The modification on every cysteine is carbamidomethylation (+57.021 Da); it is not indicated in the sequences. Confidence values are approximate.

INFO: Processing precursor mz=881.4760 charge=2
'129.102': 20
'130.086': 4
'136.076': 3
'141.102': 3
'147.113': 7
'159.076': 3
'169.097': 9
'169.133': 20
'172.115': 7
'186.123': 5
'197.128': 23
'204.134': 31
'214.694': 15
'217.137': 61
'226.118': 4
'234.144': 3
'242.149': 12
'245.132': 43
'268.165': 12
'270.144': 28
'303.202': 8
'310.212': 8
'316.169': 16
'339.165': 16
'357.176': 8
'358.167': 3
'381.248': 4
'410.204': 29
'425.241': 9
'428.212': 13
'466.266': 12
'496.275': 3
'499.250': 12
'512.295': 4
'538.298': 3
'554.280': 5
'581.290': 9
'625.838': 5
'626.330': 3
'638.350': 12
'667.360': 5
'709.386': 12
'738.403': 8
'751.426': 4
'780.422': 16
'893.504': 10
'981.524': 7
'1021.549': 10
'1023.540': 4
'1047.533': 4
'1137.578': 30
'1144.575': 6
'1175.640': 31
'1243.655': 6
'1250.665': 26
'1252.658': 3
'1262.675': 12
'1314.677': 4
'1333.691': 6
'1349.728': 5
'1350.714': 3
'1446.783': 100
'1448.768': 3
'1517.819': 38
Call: MIAPVIDELAKDYVGK
Certainty: almost certain
Modifications: none
Monoisotopic mass: 1760.9383 Da
Precursor error: -0.5 ppm
Matched intensity: 66%
Cleavages seen: 13 of 15
Source protein: Thioredoxin domain-containing protein (LOC100844323, I1ITT3)
Ion assignments: 147.113 is y1, 204.134 is y2, 303.202 is y3, 466.266 is y4, 581.290 is y5, 709.386 is y6, 780.422 is y7, 893.504 is y8, 1137.578 is y10, 1250.665 is y11, 625.838 is y11++, 1349.728 is y12, 1446.783 is y13, 1517.819 is y14, 245.132 is b2, 316.169 is b3, 512.295 is b5, 129.102 is y1-H2O, 130.086 is y1-NH3, 186.123 is y2-H2O, 217.137 is a2, 141.102 is AP-CO internal, 169.097 is AP internal, 169.133 is PV-CO internal, 197.128 is PV internal, 268.165 is APV internal, 310.212 is PVI internal, 381.248 is IAPV internal, 425.241 is PVID internal, 554.280 is PVIDE internal, 136.076 is imm. Y

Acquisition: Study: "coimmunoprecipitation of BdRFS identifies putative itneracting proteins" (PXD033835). Taxon: Brachypodium distachyon. Sample conditions: material: leaf; health: healthy; extract: co-immunoprecipitation eluate, in-gel trypsin digest. The protease used was trypsin. MS instrument: Q Exactive HF. Fragment m/z values are singly charged equivalents where a charge could be assigned, and as recorded otherwise.